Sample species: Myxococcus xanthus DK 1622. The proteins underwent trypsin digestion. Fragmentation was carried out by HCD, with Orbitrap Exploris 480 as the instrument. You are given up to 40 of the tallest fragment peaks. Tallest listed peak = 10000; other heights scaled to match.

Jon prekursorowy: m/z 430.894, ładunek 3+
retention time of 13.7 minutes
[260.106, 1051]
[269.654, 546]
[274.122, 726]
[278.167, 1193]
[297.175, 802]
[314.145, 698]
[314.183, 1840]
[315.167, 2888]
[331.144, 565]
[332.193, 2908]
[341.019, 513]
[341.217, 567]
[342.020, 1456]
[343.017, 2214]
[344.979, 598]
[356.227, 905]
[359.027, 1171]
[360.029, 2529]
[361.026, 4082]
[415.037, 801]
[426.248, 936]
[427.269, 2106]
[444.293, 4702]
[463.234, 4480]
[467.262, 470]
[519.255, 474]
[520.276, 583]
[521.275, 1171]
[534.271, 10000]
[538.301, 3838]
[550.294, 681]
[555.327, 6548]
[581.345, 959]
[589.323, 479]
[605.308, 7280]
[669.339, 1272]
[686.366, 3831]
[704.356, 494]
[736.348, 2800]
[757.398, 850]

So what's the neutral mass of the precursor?
1289.660 Da, found by subtracting 1.00728 from the m/z and multiplying the difference by 3.

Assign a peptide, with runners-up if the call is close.
KLNAQMAAMQGK 99%

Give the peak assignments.
260.106: QM internal, 269.654: b5-NH3++, 274.122: MAA internal, 278.167: b5++, 314.145: NAQ internal, 314.183: y3-H2O+, 315.167: y3-NH3+, 331.144: AQM internal, 332.193: y3+, 356.227: b3+, 427.269: b4+, 463.234: y4+, 534.271: y5+, 538.301: b5-NH3+, 555.327: b5+, 605.308: y6+, 669.339: b6-NH3+, 686.366: b6+, 736.348: y7+, 757.398: b7+